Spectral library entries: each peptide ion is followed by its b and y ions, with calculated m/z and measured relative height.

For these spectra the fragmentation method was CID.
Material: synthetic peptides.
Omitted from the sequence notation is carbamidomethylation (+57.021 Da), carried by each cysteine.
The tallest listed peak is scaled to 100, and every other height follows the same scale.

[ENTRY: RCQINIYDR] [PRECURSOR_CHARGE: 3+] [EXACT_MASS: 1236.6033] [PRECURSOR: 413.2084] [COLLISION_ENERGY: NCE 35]
peak_mz|int|assignment
159.073|1|b2++
175.119|5|y1
223.102|5|b3++
227.108|5|y3++
279.644|24|b4++
283.650|11|y4++
290.146|40|y2
317.139|4|b2
336.666|32|b5++
340.672|16|y5++
393.208|78|b6++
397.214|7|y6++
445.198|28|b3
453.209|100|y3
461.243|1|y7++
474.740|3|b7++
532.253|1|b8++
541.258|1|y8++
558.282|15|b4
566.293|38|y4
672.325|29|b5
680.336|29|y5
785.409|2|b6
793.420|1|y6

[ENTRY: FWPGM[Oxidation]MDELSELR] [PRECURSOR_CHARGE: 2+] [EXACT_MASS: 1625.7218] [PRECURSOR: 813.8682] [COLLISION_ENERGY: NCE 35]
peak_mz|int|assignment
288.203|1|y2
334.155|3|b2
373.706|1|y6++
417.246|1|y3
431.208|1|b3
431.219|1|y7++
488.229|1|b4
496.740|1|y8++
504.278|2|y4
570.257|1|y9++
617.362|1|y5
635.265|1|b5
647.294|100|y11++
740.334|2|y12++
746.404|2|y6
766.305|1|b6
861.431|1|y7
881.332|1|b7
992.472|1|y8
1010.375|1|b8
1123.459|1|b9
1139.507|1|y9
1196.529|1|y10
1210.491|1|b10
1293.581|12|y11
1339.533|1|b11
1452.617|1|b12
1479.661|1|y12

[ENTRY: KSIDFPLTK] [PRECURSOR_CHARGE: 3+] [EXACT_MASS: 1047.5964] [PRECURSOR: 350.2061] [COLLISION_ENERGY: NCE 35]
peak_mz|int|assignment
147.113|3|y1
165.113|1|b3++
181.126|1|y3++
216.134|7|b2
222.626|2|b4++
229.652|100|y4++
248.160|7|y2
296.160|12|b5++
303.186|10|y5++
329.218|4|b3
360.700|1|y6++
361.245|32|y3
401.229|4|b7++
417.242|3|y7++
444.245|63|b4
451.753|3|b8++
458.297|74|y4
460.758|5|y8++
591.314|57|b5
605.366|3|y5
688.366|1|b6
720.393|1|y6
801.451|1|b7

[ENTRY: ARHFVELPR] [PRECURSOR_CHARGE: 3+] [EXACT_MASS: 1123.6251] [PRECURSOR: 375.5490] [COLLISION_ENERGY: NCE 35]
peak_mz|int|assignment
114.576|1|b2++
136.589|1|y2++
175.119|4|y1
183.106|2|b3++
193.132|1|y3++
228.146|3|b2
256.640|28|b4++
272.172|18|y2
306.174|48|b5++
307.187|5|y5++
365.204|35|b3
370.696|1|b6++
380.721|1|y6++
385.256|20|y3
427.238|9|b7++
449.251|3|y7++
475.764|1|b8++
512.273|38|b4
514.298|100|y4
527.301|1|y8++
611.341|4|b5
613.367|15|y5
740.384|3|b6
760.435|1|y6
853.468|1|b7

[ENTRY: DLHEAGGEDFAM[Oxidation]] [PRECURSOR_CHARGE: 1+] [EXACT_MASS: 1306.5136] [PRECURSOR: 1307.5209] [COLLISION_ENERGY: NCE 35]
peak_mz|int|assignment
366.177|1|b3
384.159|1|y3
495.220|8|b4
499.186|1|y4
566.257|11|b5
623.278|7|b6
628.228|1|y5
680.300|6|b7
685.250|1|y6
742.271|6|y7
809.342|27|b8
813.308|12|y8
924.369|43|b9
942.351|7|y9
1071.438|55|b10
1079.410|31|y10
1142.475|100|b11
1192.494|19|y11